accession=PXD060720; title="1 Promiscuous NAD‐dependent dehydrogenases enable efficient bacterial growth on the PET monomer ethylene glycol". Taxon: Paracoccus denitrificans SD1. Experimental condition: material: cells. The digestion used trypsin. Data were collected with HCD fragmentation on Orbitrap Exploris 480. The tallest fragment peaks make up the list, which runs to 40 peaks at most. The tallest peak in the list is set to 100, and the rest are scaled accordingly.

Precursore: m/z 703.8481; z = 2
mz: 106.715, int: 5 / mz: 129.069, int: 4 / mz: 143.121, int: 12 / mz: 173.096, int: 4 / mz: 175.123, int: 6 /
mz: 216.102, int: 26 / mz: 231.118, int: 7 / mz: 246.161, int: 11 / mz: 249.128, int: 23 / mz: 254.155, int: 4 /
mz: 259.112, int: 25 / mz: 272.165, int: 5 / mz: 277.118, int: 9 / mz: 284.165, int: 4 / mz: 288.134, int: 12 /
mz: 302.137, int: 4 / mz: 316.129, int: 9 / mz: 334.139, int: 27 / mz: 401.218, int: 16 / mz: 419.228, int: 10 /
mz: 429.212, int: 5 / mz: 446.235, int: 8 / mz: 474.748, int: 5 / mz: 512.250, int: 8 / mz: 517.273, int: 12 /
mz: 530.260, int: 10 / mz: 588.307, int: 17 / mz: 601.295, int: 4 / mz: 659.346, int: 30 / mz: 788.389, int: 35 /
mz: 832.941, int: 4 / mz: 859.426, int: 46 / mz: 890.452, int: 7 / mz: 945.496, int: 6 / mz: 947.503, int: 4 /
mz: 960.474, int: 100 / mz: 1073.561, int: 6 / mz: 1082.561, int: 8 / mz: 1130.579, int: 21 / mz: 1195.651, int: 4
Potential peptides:
  EFGITAEAAAAEAR (0.99)
Theoretical neutral mass: 1405.6838 Da
Share of listed intensity explained: 63%
Bond coverage: 9 of 13
Protein match: Transketolase (Pden_1275, A1B1I6)
Location: 655-668
Organism: Paracoccus denitrificans
Neutral mass: 1405.682 Da
Order not fixed by the main ion series: E1-F2, A11-R14
Ion assignments:
| m/z | ion |
|---|---|
| 277.12 | b2+ |
| 302.14 | int. TAE |
| 316.13 | b3-H2O+ |
| 334.14 | b3+ |
| 419.23 | int. FGIT |
| 429.21 | b4-H2O+ |
| 446.24 | y4+ |
| 517.27 | y5+ |
| 530.26 | b5-H2O+ |
| 588.31 | y6+ |
| 601.30 | b6-H2O+ |
| 659.35 | y7+ |
| 788.39 | y8+ |
| 859.43 | y9+ |
| 960.47 | y10+ |
| 1073.56 | y11+ |
| 1130.58 | y12+ |